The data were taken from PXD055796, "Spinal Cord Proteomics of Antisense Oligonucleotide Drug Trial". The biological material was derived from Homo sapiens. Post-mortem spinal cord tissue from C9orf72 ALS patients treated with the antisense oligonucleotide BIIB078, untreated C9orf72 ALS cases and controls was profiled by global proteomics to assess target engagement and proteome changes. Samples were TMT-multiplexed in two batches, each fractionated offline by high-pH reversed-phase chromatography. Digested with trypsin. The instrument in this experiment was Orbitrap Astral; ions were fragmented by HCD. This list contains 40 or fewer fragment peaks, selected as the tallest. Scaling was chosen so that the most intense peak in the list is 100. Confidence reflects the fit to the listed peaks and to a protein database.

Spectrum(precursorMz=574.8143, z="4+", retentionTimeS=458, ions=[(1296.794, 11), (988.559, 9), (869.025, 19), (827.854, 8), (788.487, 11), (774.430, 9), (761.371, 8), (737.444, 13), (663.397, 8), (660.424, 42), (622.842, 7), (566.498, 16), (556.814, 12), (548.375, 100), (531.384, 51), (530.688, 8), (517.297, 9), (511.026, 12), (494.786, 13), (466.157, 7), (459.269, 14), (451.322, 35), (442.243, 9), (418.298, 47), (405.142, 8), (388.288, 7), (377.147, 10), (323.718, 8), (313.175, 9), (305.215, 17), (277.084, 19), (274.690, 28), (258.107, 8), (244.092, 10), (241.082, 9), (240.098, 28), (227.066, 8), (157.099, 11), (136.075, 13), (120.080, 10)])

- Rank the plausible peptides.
  [TMTpro]-LLEQEALM[Oxidation]EQQDPK[TMTpro] (0.99)

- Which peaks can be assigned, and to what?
  internal EQ-H2O (240.098) | internal QD (244.092) | internal EQ (258.107) | y2^2+ (274.690) | internal M[Oxidation]E (277.084) | cleaved tag (305.215) | internal M[Oxidation]EQ (405.142) | b1 (418.298) | y1 (451.322) | b2 (531.384) | y2 (548.375) | b3 (660.424) | y3 (663.397) | y4-NH3 (774.430) | b4 (788.487) | b6 (988.559)

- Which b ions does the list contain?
  b1, b2, b3, b4 and b6.

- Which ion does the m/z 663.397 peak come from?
  The peak at m/z 663.397 comes from y3, that is, the last 3 residues (DPK), charge 1+.